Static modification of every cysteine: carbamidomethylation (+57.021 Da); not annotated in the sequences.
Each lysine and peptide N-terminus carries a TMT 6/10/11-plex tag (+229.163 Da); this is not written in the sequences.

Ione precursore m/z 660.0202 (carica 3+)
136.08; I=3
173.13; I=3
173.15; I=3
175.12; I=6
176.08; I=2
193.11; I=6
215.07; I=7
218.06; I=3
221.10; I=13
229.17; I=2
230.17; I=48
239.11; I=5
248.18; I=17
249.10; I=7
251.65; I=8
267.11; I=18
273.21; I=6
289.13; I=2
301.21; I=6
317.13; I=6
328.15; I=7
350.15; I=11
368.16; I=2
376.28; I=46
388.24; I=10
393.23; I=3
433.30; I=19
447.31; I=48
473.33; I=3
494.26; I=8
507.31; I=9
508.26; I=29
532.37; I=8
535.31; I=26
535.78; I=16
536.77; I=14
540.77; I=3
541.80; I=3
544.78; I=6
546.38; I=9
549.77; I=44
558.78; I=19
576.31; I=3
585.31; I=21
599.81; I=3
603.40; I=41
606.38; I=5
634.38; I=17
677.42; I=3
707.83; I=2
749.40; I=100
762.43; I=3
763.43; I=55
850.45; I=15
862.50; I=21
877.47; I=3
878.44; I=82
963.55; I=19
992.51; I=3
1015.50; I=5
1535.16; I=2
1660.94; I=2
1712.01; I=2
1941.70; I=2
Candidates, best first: {"ASFVDEHTVCGVAK": "99%"}
PTMs: only the fixed ones
Precursor error: -0.4 ppm
Bond coverage: 13 of 13
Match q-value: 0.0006
Interpreted peaks:
218.06  internal CG
221.10  internal HT-H2O
230.17  whole tag
239.11  internal HT
249.10  internal EH-H2O
267.11  internal EH
273.21  a1
301.21  b1
317.13  internal VCG
350.15  internal EHT-H2O
368.16  internal EHT
376.28  y1
388.24  b2
447.31  y2
507.31  a3
508.26  b7++
535.31  b3
541.80  y8-H2O++
546.38  y3
549.77  b8-H2O++
558.78  b8++
603.40  y4
606.38  a4
634.38  b4
707.83  b11-H2O++
749.40  b5
763.43  y5
850.45  a6
862.50  y6
878.44  b6
963.55  y7
1015.50  b7

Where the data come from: Species: Homo sapiens. Cleavage enzyme: trypsin. The spectra come from Q Exactive, and fragmentation was by HCD.